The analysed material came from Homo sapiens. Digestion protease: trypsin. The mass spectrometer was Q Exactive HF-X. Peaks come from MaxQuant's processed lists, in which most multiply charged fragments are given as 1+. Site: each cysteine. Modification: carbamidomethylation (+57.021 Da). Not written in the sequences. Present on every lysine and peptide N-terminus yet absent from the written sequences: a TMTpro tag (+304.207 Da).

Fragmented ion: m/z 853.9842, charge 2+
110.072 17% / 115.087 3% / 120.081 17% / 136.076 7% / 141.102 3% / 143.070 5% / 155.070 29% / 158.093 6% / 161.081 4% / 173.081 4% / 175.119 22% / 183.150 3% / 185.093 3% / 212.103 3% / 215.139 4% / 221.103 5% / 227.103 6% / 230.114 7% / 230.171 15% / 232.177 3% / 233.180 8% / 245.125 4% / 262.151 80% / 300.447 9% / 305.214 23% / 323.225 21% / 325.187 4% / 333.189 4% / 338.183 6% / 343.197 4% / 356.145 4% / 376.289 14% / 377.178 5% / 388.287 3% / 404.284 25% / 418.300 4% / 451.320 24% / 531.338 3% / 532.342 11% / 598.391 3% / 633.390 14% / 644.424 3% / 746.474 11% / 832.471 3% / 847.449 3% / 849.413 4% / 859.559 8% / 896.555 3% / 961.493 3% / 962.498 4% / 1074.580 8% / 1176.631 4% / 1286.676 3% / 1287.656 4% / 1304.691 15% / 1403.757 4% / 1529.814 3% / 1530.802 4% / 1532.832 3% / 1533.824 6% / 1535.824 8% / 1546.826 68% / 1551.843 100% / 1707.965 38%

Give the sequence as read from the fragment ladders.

The neutral mass calculated from the precursor m/z 853.9842 and charge 2+ is 1705.954 Da.

The y ladder begins at 19.018 (water plus a proton) and is read from the C-terminus:
y1 175.119: +156.101 = R
y2 262.151: +87.032 = S
y3 377.178: +115.027 = D
y? 961.493: +584.315 = residues left unassigned
y? 1074.580: +113.087 = L/I
Between the last y ion and the whole peptide (MH+): 632.38 = residues left unassigned

b series, read from the N-terminus, starting from a proton (1.007):
b1 404.284: +403.277 = V with the terminal +304.21
b2 532.342: +128.058 = Q
b3 633.390: +101.048 = T
b4 746.474: +113.084 = L/I
b5 859.559: +113.085 = L/I

b 859.559 plus y 377.178 differs from the neutral mass plus two protons by 471.23 = residues left unassigned

These singly charged ions give only part of the sequence: VQTLL<gap 471.23>DSR. Each L may be isoleucine.

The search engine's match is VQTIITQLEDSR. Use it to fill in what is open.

- TQLE: calculated 471.233, observed 471.23
The peptide's calculated mass is 1705.954 Da.

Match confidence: 0.99
Annotated peaks: 158.093: y1-NH3, 175.119: y1, 245.125: y2-NH3, 262.151: y2, 305.214: cleaved tag, 325.187: internal QTI-H2O, 343.197: internal QTI, 376.289: a1, 377.178: y3, 404.284: b1, 532.342: b2, 633.390: b3, 746.474: b4, 859.559: b5, 961.493: y8, 1074.580: y9